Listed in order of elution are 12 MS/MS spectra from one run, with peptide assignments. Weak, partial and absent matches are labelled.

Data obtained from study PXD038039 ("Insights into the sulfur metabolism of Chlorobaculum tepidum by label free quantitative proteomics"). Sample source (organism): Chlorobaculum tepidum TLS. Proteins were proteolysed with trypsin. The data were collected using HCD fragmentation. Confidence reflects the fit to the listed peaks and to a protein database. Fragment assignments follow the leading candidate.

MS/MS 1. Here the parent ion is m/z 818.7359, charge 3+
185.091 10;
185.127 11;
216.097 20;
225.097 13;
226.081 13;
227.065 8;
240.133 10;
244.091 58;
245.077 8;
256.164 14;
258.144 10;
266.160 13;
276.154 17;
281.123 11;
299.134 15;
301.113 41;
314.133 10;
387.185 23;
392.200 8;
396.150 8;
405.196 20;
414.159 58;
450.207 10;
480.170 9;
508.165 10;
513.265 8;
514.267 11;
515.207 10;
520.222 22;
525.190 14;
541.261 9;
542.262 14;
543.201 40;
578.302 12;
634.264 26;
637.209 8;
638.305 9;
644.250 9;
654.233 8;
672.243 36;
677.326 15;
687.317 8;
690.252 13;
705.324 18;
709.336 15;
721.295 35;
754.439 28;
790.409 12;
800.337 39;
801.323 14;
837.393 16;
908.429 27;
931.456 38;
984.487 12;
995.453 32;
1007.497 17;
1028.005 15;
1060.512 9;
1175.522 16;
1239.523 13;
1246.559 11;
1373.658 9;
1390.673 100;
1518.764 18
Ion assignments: 638.305 y4 | 709.336 y5 +A | 837.393 y6 +Q | 908.429 y7 +A | 1007.497 y8 +V | 1390.673 y12 | 1518.764 y13 +K | 984.487 y18++ | 1028.005 y19++ +S | 244.091 b2 +NE | 301.113 b3 +G | 1373.658 y12-NH3 | 226.081 b2-H2O | 227.065 b2-NH3 | 216.097 a2 | 450.207 int(PAGSH) | 578.302 int(PAGSHK)
Peptide matches: {"NEGVSPAGSHKPNTAVAQAWYNR": "99%"}
Error: +0.9 ppm
Matched intensity: 34%
Protein match: Tryptophan synthase beta chain (trpB-2, Q8KFX8)
Taxon: Chlorobaculum tepidum
Order not fixed by the main ion series: N1-E2, P6-H10, P12-A15, W20-R23
Likely also present: LAAAADEPESM(+15.99)NFVR, 2+, precursor 818.88. Ions: 185.127 b2 | 256.164 b3 | 513.265 b6 | 995.453 y8 | 1239.523 y10

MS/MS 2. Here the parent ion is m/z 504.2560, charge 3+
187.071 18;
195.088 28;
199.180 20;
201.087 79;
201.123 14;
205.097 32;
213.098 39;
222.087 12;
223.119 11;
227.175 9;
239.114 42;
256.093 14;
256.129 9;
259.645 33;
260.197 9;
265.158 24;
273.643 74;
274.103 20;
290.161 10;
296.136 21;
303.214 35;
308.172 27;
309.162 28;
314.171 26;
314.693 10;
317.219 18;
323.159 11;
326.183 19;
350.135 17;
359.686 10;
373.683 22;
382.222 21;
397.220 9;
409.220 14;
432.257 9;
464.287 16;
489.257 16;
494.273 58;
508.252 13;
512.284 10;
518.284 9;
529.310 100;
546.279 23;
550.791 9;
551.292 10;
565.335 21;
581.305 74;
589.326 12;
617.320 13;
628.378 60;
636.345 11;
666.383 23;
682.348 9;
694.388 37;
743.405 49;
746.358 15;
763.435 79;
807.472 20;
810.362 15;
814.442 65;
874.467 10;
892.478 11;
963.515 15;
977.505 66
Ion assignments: 303.214 y2 +KR | 432.257 y3 +E | 529.310 y4 +P | 265.158 y4++ | 628.378 y5 +V | 314.693 y5++ | 743.405 y6 +D | 814.442 y7 +A | 977.505 y8 +Y | 489.257 y8++ | 682.348 y12++ | 205.097 b2 +FG | 512.284 y4-NH3 | 256.093 int(GES-H2O) | 274.103 int(GES) | 350.135 int(YAD)
Peptide matches: {"FGESLYADVPEKR": "99%"}
Error: -0.1 ppm
Matched intensity: 32%
Protein match: LPS-assembly protein LptD central domain-containing protein (CT0523, Q8KF09)
Taxon: Chlorobaculum tepidum
Order not fixed by the main ion series: E3-L5, K12-R13
Likely also present: THGIHAEPTTFGLK, 3+, precursor 503.60. Ions: 239.114 b2 | 260.197 y2 | 296.136 b3 | 317.219 y3 | 409.220 b4 | 464.287 y4 | 546.279 b5 | 565.335 y5 | 617.320 b6 | 666.383 y6 | 746.358 b7 | 763.435 y7 | 892.478 y8 | 963.515 y9

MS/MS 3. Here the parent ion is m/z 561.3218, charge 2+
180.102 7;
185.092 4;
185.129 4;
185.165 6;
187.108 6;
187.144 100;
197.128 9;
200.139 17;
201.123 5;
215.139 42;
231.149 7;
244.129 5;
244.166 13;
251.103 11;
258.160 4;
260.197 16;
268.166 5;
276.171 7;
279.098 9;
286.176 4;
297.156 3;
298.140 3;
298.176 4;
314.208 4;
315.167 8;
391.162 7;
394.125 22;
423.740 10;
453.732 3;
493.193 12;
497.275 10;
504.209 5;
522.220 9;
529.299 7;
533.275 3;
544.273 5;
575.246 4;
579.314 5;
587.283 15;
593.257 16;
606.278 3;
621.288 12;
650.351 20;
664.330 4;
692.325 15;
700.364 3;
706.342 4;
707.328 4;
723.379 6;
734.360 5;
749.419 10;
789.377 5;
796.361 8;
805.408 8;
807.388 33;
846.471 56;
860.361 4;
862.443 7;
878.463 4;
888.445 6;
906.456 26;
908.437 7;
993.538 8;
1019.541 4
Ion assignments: 260.197 y2 +IK | 579.314 y5 +GFD | 650.351 y6 +A | 749.419 y7 +V | 846.471 y8 +P | 423.740 y8++ | 993.538 y9 +F | 497.275 y9++ | 276.171 b2 +KF | 862.443 b8 | 258.160 b2-H2O | 268.166 int(PVA) | 391.162 int(AGFD) | 587.283 int(PVAGFD)
Peptide matches: {"KFPVAGFDIK": "99%"}
Error: +0.9 ppm
Matched intensity: 26%
Protein match: UDP-glucose/GDP-mannose dehydrogenase family protein (CT0227, Q8KFU4)
Taxon: Chlorobaculum tepidum
Order not fixed by the main ion series: G6-D8, I9-K10
Likely also present: TLVM(+15.99)AEEALK, 2+, precursor 560.80. Ions: 215.139 b2 | 314.208 b3 | 807.388 y7 | 906.456 y8 | 1019.541 y9

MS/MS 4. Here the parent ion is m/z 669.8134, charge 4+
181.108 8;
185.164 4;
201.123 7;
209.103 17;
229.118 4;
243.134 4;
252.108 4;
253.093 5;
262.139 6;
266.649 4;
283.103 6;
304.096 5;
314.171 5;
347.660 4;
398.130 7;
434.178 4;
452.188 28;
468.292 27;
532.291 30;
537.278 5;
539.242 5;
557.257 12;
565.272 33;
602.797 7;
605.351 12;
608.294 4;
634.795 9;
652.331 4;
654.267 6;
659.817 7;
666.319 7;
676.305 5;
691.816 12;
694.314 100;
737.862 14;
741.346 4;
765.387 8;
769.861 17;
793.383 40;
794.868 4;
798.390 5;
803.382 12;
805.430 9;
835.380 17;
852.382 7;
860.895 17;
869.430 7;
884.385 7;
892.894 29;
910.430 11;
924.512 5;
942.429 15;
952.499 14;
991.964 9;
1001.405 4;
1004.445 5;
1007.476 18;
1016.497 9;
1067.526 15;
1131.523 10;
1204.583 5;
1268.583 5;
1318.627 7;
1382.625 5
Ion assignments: 532.291 y4 | 266.649 y4++ | 798.390 y6 +EH | 869.430 y7 +A | 1016.497 y8 +F | 1131.523 y9 +D | 1268.583 y10 +H | 634.795 y10++ | 1382.625 y11 +N | 691.816 y11++ | 741.346 y12++ +V | 769.861 y13++ +G | 835.380 y14++ +M | 557.257 y14+++ | 892.894 y15++ +D | 942.429 y16++ +V | 991.964 y17++ +V | 209.103 b2 +HA | 452.188 b5 +GAD | 565.272 b6 +L | 694.314 b7 +E | 347.660 b7++ | 793.383 b8 +V | 1007.476 b10 +VD | 1004.445 b19++ | 468.292 y4-CH4SO | 605.351 y5-CH4SO | 805.430 y7-CH4SO | 952.499 y8-CH4SO | 1067.526 y9-CH4SO | 1204.583 y10-CH4SO | 602.797 y10-CH4SO++ | 1318.627 y11-CH4SO | 659.817 y11-CH4SO++ | 737.862 y13-CH4SO++ | 803.382 y14-CH4SO++ | 860.895 y15-CH4SO++ | 884.385 y15-NH3++ | 910.430 y16-CH4SO++ | 434.178 b5-H2O | 676.305 b7-H2O | 181.108 a2 | 537.278 a6 | 666.319 a7 | 765.387 a8 | 201.123 int(DL-CO) | 229.118 int(DL) | 243.134 int(LE) | 252.108 int(NH) | 253.093 int(HD) | 304.096 int(DMG) | 314.171 int(VVD)
Peptide matches: {"HAGADLEVVDMGVNHDFAEHPM(+15.99)LR": "99%"}
Error: +0.9 ppm
Matched intensity: 92%
Protein match: Nicotinate-nucleotide--dimethylbenzimidazole phosphoribosyltransferase (cobT, Q8KDU8)
Taxon: Chlorobaculum tepidum
Order not fixed by the main ion series: H1-A2, G3-D5, P21-R24

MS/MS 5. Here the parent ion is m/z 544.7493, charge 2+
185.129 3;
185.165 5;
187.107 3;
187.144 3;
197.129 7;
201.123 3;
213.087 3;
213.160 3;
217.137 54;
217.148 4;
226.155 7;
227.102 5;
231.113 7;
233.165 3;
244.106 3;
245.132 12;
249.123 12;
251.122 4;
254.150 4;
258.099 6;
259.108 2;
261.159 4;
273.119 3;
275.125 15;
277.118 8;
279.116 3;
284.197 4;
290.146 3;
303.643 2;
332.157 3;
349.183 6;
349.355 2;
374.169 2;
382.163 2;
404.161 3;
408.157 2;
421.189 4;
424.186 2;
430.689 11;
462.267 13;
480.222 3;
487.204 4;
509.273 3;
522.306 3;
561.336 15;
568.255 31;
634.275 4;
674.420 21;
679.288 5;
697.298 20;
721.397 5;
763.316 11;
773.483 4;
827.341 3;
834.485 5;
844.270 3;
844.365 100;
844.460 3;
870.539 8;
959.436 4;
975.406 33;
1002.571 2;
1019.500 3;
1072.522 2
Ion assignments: 290.146 y2 +DR | 421.189 y3 +M | 568.255 y4 +F | 697.298 y5 +E | 844.365 y6 +F | 975.406 y7 +M | 245.132 b2 +IM | 273.119 y2-NH3 | 404.161 y3-NH3 | 679.288 y5-H2O | 827.341 y6-NH3 | 217.137 a2 | 249.123 int(FE-CO) | 251.122 int(MF-CO) | 259.108 int(FE-H2O) | 277.118 int(FE) | 279.116 int(MF) | 408.157 int(MFE) | 424.186 int(FEF)
Peptide matches: {"IMFEFMDR": "99%"}
Error: +0.9 ppm
Matched intensity: 57%
Protein match: Large ribosomal subunit protein uL5 (rplE, Q8KAI4)
Taxon: Chlorobaculum tepidum
Order not fixed by the main ion series: D7-R8
Likely also present: HHPDFEPVLVLSSR, 3+, precursor 544.95. Ions: 275.125 b2 | 349.183 y3 | 462.267 y4 | 487.204 b4 | 561.336 y5 | 634.275 b5 | 674.420 y6 | 763.316 b6 | 773.483 y7 | 870.539 y8 | 959.436 b8 | 1072.522 b9

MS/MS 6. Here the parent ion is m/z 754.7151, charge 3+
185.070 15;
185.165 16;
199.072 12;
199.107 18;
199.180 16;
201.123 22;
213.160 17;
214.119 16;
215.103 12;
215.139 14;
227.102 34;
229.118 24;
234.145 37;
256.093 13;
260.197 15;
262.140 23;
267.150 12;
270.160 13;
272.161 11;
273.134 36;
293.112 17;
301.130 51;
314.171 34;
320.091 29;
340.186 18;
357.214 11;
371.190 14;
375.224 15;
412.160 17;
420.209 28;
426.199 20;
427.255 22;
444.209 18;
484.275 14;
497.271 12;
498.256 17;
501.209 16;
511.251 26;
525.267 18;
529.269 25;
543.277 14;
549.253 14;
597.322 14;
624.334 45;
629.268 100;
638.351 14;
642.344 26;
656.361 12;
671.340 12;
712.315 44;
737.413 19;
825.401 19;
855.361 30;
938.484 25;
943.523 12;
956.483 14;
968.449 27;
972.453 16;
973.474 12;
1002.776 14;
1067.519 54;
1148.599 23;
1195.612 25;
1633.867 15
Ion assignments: 234.145 y2 +SK | 420.209 y4 +GE | 549.253 y5 +E | 712.315 y6 +Y | 825.401 y7 +L | 938.484 y8 +I | 1633.867 y14 | 301.130 b2 +HY | 501.209 b4 +EA | 629.268 b5 +Q | 855.361 b7 +PE | 968.449 b8 +L | 1067.519 b9 +V | 1195.612 b10 +K | 412.160 b3-H2O | 273.134 a2 | 340.186 int(PEL) | 357.214 int(VKE) | 426.199 int(EAQP)
Peptide matches: {"HYEAQPELVKEILYEGESK": "99%"}
Error: +0.8 ppm
Matched intensity: 42%
Protein match: Tryptophan--tRNA ligase (trpS, Q8KGF5)
Taxon: Chlorobaculum tepidum
Order not fixed by the main ion series: H1-Y2, E3-A4, P6-E7, G16-E17, S18-K19

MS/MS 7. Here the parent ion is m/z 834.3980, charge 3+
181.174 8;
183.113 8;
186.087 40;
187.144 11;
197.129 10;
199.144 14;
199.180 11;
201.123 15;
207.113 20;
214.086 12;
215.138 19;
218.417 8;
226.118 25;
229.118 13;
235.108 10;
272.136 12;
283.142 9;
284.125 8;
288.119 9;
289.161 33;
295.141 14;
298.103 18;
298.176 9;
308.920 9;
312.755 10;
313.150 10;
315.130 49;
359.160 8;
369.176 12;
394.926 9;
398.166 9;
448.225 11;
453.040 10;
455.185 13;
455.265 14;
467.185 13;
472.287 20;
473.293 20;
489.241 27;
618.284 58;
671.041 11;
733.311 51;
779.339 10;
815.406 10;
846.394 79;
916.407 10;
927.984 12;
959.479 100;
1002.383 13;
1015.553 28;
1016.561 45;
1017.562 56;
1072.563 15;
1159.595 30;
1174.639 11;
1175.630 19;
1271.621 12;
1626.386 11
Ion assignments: 289.161 y2 +NR | 489.241 y4 +AE | 618.284 y5 +E | 733.311 y6 +D | 846.394 y7 +I | 959.479 y8 +I | 1072.563 y9 +I | 1159.595 y10 +S | 186.087 b2 +GQ | 315.130 b3 +E | 272.136 y2-NH3 | 298.103 b3-NH3 | 183.113 int(IS-H2O) | 201.123 int(IS) | 226.118 int(PQ) | 229.118 int(EV) | 283.142 int(GPQ) | 288.119 int(SAE) | 295.141 int(PQS-H2O) | 313.150 int(PQS) | 398.166 int(DGPQ)
Peptide matches: {"GQEISAEVMDGPQSIIIDEAENR": "90%"}
Error: -1.2 ppm
Matched intensity: 54%
Protein match: Ornithine carbamoyltransferase (argF, Q8KDE2)
Taxon: Chlorobaculum tepidum
Order not fixed by the main ion series: G1-Q2, I4-Q13, A20-E21, N22-R23

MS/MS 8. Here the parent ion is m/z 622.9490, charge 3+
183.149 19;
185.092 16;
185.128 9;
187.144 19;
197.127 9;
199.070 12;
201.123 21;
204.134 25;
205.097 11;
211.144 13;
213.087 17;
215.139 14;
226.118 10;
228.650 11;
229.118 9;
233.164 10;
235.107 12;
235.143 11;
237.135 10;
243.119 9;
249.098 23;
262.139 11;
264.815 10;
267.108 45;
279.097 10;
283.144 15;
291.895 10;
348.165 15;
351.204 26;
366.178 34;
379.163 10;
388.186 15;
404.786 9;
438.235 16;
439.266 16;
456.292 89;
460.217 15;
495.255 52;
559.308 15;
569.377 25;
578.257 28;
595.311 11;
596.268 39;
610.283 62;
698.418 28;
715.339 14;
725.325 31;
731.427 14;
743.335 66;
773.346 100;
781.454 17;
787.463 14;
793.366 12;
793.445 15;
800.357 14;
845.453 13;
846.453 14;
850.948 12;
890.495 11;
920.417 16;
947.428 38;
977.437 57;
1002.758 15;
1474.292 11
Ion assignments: 204.134 y2 +GK | 351.204 y3 +F | 438.235 y4 +S | 495.255 y5 +G | 610.283 y6 +D | 773.346 y7 +Y | 920.417 y8 +F | 977.437 y9 +G | 267.108 b2 +EH | 366.178 b3 +V | 596.268 b5 +TE | 743.335 b6 +F | 947.428 b8 +FG | 249.098 b2-H2O | 348.165 b3-H2O | 578.257 b5-H2O | 725.325 b6-H2O | 715.339 a6 | 201.123 int(VT) | 205.097 int(FG) | 235.107 int(SF) | 237.135 int(HV) | 279.097 int(YD)
Peptide matches: {"EHVTEFFGFYDGSFGK": "99%"}
Error: -0.5 ppm
Matched intensity: 55%
Protein match: MFS transporter family protein (CT1337, Q8KCS6)
Taxon: Chlorobaculum tepidum
Order not fixed by the main ion series: E1-H2, T4-E5, G15-K16

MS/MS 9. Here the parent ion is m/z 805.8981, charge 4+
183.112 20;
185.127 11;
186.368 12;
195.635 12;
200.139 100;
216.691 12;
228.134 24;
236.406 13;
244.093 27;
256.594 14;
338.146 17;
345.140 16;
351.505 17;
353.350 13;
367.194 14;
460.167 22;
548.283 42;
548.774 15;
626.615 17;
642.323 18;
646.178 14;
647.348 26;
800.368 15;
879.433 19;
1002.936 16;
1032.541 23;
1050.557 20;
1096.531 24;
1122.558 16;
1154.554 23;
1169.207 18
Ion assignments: 367.194 y3 +YGK | 642.323 y5 +KM(+15.99) | 1096.531 y9 | 548.774 y9++ | 1154.554 y20++ | 228.134 b2 +NI | 800.368 b7 | 1122.558 y20-CH4SO++ | 200.139 a2 | 338.146 int(AEH) | 345.140 int(TDQ) | 460.167 int(DTDQ) | 548.283 int(PAEHL) | 647.348 int(PAEHLV)
Peptide matches: {"NIDTDQIIPAEHLVYSLSDPEEVKM(+15.99)YGK": "60%"}

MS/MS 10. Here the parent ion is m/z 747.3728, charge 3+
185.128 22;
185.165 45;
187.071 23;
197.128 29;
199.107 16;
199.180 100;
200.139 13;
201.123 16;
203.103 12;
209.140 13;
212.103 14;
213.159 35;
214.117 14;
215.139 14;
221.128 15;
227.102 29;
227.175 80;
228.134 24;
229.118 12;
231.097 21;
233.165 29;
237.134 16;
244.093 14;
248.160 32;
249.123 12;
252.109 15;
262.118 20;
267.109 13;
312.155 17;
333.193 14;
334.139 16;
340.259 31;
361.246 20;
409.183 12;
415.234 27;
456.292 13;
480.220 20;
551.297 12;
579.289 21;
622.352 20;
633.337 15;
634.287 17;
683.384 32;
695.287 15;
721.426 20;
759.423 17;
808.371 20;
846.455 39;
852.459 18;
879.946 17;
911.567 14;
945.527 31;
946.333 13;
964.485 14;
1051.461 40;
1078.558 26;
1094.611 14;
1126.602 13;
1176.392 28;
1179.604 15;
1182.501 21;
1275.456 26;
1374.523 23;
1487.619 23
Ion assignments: 759.423 y7 | 846.455 y8 +S | 945.527 y9 +V | 252.109 b2 +NH | 695.287 b5 +WEQ | 808.371 b6 +I | 1051.461 b8 +DQ | 1182.501 b9 +M
Peptide matches: {"NHWEQIDQMLVSAALLDEK": "90%"}
Error: +1.0 ppm
Matched intensity: 14%
Protein match: Endonuclease/exonuclease/phosphatase domain-containing protein (CT0957, Q8KDT7)
Taxon: Chlorobaculum tepidum
Order not fixed by the main ion series: N1-H2, W3-Q5, D7-Q8, A13-K19

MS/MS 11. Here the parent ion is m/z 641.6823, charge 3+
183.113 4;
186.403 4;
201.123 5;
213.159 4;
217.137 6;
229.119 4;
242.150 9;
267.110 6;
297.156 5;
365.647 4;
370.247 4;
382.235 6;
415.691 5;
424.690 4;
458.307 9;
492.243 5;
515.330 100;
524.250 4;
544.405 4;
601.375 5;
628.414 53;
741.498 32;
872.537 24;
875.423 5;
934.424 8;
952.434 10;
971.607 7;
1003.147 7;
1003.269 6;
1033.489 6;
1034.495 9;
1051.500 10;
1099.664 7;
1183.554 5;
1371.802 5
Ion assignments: 458.307 y4 | 515.330 y5 +G | 628.414 y6 +L | 741.498 y7 +L | 872.537 y8 +M | 971.607 y9 +V | 1099.664 y11 +GA | 952.434 b10 | 1051.500 b11 +V | 370.247 y3-NH3 | 934.424 b10-H2O | 1033.489 b11-H2O | 183.113 int(TV-H2O) | 201.123 int(TV) | 213.159 int(LV) | 242.150 int(LGA)
Peptide matches: {"SASNTVTYGAVMLLGALVR": "90%"}
Error: -2.3 ppm
Matched intensity: 75%
Protein match: Acyltransferase, HtrB/MsbB family (CT0211, Q8KFV9)
Taxon: Chlorobaculum tepidum
Order not fixed by the main ion series: S1-Y8, G9-A10, A16-R19

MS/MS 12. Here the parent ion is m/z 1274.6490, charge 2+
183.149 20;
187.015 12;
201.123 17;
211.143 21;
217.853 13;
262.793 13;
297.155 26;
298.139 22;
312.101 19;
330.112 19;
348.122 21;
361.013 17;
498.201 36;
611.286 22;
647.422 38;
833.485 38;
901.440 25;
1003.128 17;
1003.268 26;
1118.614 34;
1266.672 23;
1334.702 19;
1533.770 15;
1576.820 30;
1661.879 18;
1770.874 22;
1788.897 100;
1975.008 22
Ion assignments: 647.422 y5 | 833.485 y7 +AD | 1118.614 y10 +LGD | 1334.702 y12 +TD | 1576.820 y14 +EI | 1788.897 y16 +PD | 1975.008 y18 +SV | 348.122 b3 +EMS | 1770.874 y16-H2O | 330.112 b3-H2O | 201.123 int(SL)
Peptide matches: {"EMSLLSVPDEITDLGDADVIFIR": "90%"}
Error: +2.2 ppm
Matched intensity: 51%
Protein match: Uncharacterized protein (CT0487, Q8KF45)
Taxon: Chlorobaculum tepidum
Order not fixed by the main ion series: E1-S3, S6-V7, P8-D9, E10-I11, T12-D13, L14-D16, A17-D18, V19-R23